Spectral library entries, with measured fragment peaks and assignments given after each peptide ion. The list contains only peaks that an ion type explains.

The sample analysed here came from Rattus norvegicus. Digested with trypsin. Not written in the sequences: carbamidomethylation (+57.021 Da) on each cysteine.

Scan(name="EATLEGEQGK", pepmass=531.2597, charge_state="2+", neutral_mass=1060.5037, mz=[518.256, 647.298, 173.092, 187.144, 315.166, 204.134, 129.102, 183.076, 629.288, 215.139, 102.055, 284.124, 332.192, 201.087, 314.182, 101.071, 147.113, 760.382, 187.071, 315.130], intensity=[100, 86, 83, 71, 61, 55, 50, 44, 42, 42, 42, 39, 39, 35, 33, 32, 31, 27, 21, 12], annotation=["y(5)", "y(6)", "a(2)", "int(TL-CO)", "y(3)-NH3", "y(2)", "y(1)-H2O", "b(2)-H2O", "y(6)-H2O", "int(TL)", "a(1)", "b(3)-H2O", "y(3)", "b(2)", "y(3)-H2O", "Q immonium", "y(1)", "y(7)", "int(EG)", "int(GEQ)"])
ID confidence: 0.99